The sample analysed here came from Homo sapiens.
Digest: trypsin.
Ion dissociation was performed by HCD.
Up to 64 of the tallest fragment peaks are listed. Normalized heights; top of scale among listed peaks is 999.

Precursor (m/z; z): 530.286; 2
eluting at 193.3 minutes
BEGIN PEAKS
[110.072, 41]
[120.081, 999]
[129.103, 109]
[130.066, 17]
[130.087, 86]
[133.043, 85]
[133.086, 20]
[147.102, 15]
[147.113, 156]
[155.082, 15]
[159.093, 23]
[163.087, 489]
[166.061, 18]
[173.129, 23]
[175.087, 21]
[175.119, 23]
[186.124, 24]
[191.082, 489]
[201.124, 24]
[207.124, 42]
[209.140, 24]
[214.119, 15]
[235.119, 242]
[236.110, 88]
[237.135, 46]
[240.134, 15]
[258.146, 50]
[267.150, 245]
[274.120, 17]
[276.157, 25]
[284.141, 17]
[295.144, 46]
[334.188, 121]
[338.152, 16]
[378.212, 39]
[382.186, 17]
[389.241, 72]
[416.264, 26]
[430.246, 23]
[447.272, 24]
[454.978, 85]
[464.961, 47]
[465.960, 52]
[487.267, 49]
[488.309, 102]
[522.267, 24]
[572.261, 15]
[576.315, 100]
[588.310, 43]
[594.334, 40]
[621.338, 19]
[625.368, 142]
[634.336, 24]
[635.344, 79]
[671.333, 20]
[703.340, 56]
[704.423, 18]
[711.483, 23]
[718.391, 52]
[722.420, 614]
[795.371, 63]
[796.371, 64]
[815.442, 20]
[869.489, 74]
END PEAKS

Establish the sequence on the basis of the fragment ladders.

The precursor appears at m/z 530.286 with charge 2+; its neutral mass is 1058.557 Da.

The y series is read from the C-terminus and starts from water plus a proton (19.018):
y1 147.113: +128.095 = K
y2 276.157: +129.044 = E
y3 389.241: +113.084 = L/I
y4 488.309: +99.068 = V
y5 625.368: +137.059 = H
y6 722.420: +97.052 = P
y7 869.489: +147.069 = F
From: last y ion; to: whole peptide (MH+); difference: 190.08 = F with the terminal +43.01

From the N-terminus, the b series, with one proton (1.007) as its origin:
b1 191.082: +190.075 = F with the terminal +43.01
b2 338.152: +147.070 = F
b4 572.261: +234.109 = a gap that could be A + Y, or F + S, or H + P
b5 671.333: +99.072 = V
End of the b ladder to MH+ - H2O: 370.22 = an open gap

The matched sequence, (carb)-FFPHVLEK, has a theoretical mass of 1058.555 Da. Note that the steps do not separate L from I.

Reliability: confident, 99%
What each peak is:
y1 147.113
y2 276.157
y3 389.241
y4 488.309
y5 625.368
y6 722.420
y7 869.489
b1 191.082
b2 338.152
b4 572.261
b5 671.333
y1-H2O 129.103
y1-NH3 130.087
y2-H2O 258.146
a1 163.087
PH-CO internal 207.124
HV-CO internal 209.140
PH internal 235.119
HV internal 237.135
PHV internal 334.188
FPH internal 382.186
PHVL internal 447.272
PHVLE internal 576.315
imm. H 110.072
imm. F 120.081